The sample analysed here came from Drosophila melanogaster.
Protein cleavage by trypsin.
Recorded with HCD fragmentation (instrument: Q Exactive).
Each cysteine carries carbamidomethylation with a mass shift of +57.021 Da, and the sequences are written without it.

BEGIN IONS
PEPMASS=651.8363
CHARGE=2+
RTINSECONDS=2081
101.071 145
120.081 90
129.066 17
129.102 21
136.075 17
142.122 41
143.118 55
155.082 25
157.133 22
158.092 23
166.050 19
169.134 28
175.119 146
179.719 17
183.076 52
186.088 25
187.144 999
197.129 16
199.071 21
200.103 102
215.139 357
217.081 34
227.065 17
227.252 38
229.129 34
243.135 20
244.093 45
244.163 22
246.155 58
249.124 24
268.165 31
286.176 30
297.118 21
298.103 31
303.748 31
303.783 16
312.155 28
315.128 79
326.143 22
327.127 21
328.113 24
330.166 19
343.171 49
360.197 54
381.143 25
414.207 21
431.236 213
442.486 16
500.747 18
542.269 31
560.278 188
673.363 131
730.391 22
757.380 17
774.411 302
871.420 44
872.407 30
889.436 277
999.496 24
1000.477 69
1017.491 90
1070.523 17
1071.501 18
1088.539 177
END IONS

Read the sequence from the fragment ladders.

For the precursor at m/z 651.8363 in charge state 2+, the neutral mass is 1301.658 Da.

Reading from the C-terminal end, the y series starts at water plus a proton (19.018):
y1 175.119: +156.101 = R
y2 246.155: +71.036 = A
y3 360.197: +114.042 = N
y4 431.236: +71.039 = A
y5 560.278: +129.042 = E
y6 673.363: +113.085 = L/I
y7 774.411: +101.048 = T
y8 889.436: +115.025 = D
y9 1017.491: +128.055 = Q
y10 1088.539: +71.048 = A
From the final y ion to the whole peptide (MH+): 214.13 = a gap that may be L/I + T (this step gives no order)

b ladder (N-terminus first), start = proton (1.007):
b2 215.139: +214.132 = a gap that may be L/I + T (this step gives no order)
b3 286.176: +71.037 = A

From these steps alone: [214.132 Da]AQDTLEANAR. Read L as L or I.

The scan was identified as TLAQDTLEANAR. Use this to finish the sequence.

214.132: TL, 214.132 by calculation
Whole peptide: calculated 1301.658 Da, measured 1301.658.

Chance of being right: 99%
Assigned peaks:
y1 175.12
y2 246.16
y3 360.20
y4 431.24
y5 560.28
y6 673.36
y7 774.41
y8 889.44
y9 1017.49
y10 1088.54
b2 215.14
b3 286.18
y1-NH3 158.09
y2-NH3 229.13
y3-NH3 343.17
y4-NH3 414.21
y5-H2O 542.27
y7-NH3 757.38
y8-H2O 871.42
y8-NH3 872.41
y9-NH3 1000.48
y10-H2O 1070.52
y10-NH3 1071.50
b2-H2O 197.13
b3-H2O 268.17
a2 187.14
int AN 186.09
int DT-H2O 199.07
int AQ 200.10
int DT 217.08
int LE 243.14
int QD 244.09
int DTL-H2O 312.16
int AQD 315.13
int DTL 330.17
immonium Q 101.07